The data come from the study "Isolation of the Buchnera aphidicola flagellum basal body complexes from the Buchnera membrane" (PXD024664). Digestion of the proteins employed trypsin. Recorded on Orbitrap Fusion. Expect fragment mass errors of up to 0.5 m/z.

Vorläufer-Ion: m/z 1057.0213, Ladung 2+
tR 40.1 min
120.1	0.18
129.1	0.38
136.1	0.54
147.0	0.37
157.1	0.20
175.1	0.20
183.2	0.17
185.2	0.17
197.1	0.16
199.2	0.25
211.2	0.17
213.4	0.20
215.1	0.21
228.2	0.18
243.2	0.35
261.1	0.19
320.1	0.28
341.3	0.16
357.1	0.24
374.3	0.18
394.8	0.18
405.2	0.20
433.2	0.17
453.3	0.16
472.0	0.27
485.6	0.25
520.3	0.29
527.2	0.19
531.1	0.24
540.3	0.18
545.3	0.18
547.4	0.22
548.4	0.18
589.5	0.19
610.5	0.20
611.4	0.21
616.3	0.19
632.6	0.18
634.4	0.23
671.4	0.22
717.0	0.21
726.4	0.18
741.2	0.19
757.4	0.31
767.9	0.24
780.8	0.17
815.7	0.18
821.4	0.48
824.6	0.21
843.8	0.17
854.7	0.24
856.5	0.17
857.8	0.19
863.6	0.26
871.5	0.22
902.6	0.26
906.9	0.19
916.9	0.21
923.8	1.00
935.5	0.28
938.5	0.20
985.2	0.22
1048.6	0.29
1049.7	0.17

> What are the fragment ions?
y_1 +K at 147.0 | y_5 at 611.4 | y_7 +PI at 821.4 | b_2 +VG at 157.1 | b_3 +Y at 320.1 | b_4 +I at 433.2 | b_5 +N at 547.4 | a_2 at 129.1 | a_4 at 405.2 | y_8 or b_8-NH3 at 935.5 | imm(Y) at 136.1

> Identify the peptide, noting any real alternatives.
{"VGYINNQYILNPISDDM[Oxidation]K": "98%"}

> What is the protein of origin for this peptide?
Polyribonucleotide nucleotidyltransferase (pnp, P57454), residues 154 to 171.

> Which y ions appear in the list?
y1, y5 and y7.